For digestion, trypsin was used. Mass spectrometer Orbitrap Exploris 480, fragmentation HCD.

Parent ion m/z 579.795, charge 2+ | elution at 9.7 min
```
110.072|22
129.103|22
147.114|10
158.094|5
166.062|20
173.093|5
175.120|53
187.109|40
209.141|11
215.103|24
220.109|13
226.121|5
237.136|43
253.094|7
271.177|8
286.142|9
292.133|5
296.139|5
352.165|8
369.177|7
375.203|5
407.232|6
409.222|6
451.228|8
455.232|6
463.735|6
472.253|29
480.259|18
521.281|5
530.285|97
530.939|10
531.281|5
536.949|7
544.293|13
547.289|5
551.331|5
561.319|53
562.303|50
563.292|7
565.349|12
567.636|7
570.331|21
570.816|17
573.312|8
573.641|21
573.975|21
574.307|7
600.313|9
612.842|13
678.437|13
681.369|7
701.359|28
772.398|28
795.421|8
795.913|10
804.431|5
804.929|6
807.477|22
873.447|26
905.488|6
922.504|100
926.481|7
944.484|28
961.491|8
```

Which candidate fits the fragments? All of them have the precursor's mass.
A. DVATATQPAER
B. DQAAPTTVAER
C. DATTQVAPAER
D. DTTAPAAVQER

The answer is DVATATQPAER, option A. Compare the matched b and y ions: 10 for A, 2 for B, 3 for C and 2 for D.

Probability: 0.99
Annotated peaks: 158.094 [y1-NH3], 175.120 [y1], 187.109 [a2], 215.103 [b2], 286.142 [b3], 369.177 [b4-H2O], 375.203 [y3], 463.735 [y9-H2O++], 472.253 [y4], 600.313 [y5], 701.359 [y6], 772.398 [y7], 873.447 [y8], 926.481 [y9-H2O], 944.484 [y9]